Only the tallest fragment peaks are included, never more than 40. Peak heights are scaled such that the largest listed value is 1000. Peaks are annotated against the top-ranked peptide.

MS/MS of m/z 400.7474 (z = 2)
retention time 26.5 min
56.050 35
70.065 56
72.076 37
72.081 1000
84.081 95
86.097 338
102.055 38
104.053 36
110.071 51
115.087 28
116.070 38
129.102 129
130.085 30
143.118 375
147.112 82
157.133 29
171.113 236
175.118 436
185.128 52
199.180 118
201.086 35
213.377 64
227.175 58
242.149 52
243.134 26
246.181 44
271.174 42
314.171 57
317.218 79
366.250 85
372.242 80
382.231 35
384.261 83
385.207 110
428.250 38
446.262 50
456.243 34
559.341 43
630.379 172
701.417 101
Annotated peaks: 147.112 = y1, 246.181 = y2, 317.218 = y3, 446.262 = y4, 559.341 = y5, 630.379 = y6, 701.417 = y7, 171.113 = b2, 242.149 = b3, 129.102 = y1-H2O, 130.085 = y1-NH3, 428.250 = y4-H2O, 271.174 = y5-H2O 2+, 143.118 = a2, 157.133 = internal AL-CO, 185.128 = internal AL, 201.086 = internal EA, 243.134 = internal LE, 314.171 = internal ALE, 385.207 = internal AALE, 72.081 = imm V, 84.081 = imm K-NH3, 86.097 = imm L/I, 102.055 = imm E
Call: VAALEAVK
Est. probability: 0.99
Molecular formula: C36H65N9O11
Precursor mass error: -0.1 ppm
Share of listed intensity explained: 72%
Stretches of unproven order: none

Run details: Taxonomy: Maribacter sp. MAR_2009_72. Sample details: strain: MAR_2009_72 (DSM 29384); material: cells; medium: HaHa_100V with 0.3 g/L casamino acids; treatment: galactose; dose: 2 g/L; time: harvest at OD600 0.25. Proteins were proteolysed with trypsin. These are HCD spectra acquired on Q Exactive HF.